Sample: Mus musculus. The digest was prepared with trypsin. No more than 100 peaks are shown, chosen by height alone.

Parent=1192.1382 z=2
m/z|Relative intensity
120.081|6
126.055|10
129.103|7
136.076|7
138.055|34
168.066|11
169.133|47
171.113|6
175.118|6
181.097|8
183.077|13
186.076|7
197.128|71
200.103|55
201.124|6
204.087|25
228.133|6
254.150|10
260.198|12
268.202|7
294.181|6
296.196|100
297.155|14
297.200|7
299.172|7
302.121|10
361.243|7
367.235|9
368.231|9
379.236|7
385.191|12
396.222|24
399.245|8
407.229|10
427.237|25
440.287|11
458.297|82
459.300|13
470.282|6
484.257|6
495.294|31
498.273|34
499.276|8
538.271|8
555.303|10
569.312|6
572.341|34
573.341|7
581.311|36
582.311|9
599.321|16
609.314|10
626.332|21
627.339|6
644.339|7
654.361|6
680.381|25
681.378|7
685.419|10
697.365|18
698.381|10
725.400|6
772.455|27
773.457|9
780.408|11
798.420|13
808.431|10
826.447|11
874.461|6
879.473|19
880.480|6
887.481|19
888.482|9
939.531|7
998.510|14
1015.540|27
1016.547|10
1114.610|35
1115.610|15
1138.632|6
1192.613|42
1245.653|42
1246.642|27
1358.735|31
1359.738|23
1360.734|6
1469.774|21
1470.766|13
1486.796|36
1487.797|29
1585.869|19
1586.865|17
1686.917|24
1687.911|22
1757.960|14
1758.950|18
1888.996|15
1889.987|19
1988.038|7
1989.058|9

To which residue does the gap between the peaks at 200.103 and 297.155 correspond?
Observed 97.052, residue mass 97.053, matched to proline (P).

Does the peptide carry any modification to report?
No, there is none to report.

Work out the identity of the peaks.
260.20 → y2+ +LK
361.24 → y3+ +T
458.30 → y4+ +P
572.34 → y5+ +N
685.42 → y6+ +L
772.46 → y7+ +S
887.48 → y8+ +D
1015.54 → y9+ +Q
1114.61 → y10+ +V
1245.65 → y11+ +M
1358.74 → y12+ +L
1486.80 → y13+ +Q
1585.87 → y14+ +V
1686.92 → y15+ +T
1757.96 → y16+ +A
879.47 → y16++
1889.00 → y17+ +M
1988.04 → y18+ +V
200.10 → b2+ +AQ
297.16 → b3+ +P
396.22 → b4+ +V
495.29 → b5+ +V
626.33 → b6+ +M
697.37 → b7+ +A
798.42 → b8+ +T
1138.63 → b11+ +VQL
129.10 → y1-H2O+
440.29 → y4-H2O+
555.30 → y5-NH3+
998.51 → y9-NH3+
1469.77 → y13-NH3+
183.08 → b2-NH3+
609.31 → b6-NH3+
780.41 → b8-H2O+
368.23 → a4+
169.13 → internal PV-CO
197.13 → internal PV
201.12 → internal TV
228.13 → internal VQ
296.20 → internal PVV
427.24 → internal PVVM
498.27 → internal PVVMA
599.32 → internal PVVMAT
297.20 → internal PVV isotope
459.30 → y4+ isotope
499.28 → internal PVVMA isotope
573.34 → y5+ isotope
627.34 → b6+ isotope
773.46 → y7+ isotope
888.48 → y8+ isotope
1016.55 → y9+ isotope
1115.61 → y10+ isotope
1359.74 → y12+ isotope
1360.73 → y12+ 2nd isotope
1470.77 → y13-NH3+ isotope
1487.80 → y13+ isotope
1586.87 → y14+ isotope
1687.91 → y15+ isotope
1758.95 → y16+ isotope
1889.99 → y17+ isotope
1989.06 → y18+ isotope

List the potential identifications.
AQPVVMATVQLMVQDSLNPTLK [99%]

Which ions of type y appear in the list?
y2, y3, y4, y5, y6, y7, y8, y9, y10, y11, y12, y13, y14, y15, y16, y17 and y18.

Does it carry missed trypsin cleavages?
No, none.

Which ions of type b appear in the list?
b2, b3, b4, b5, b6, b7, b8 and b11.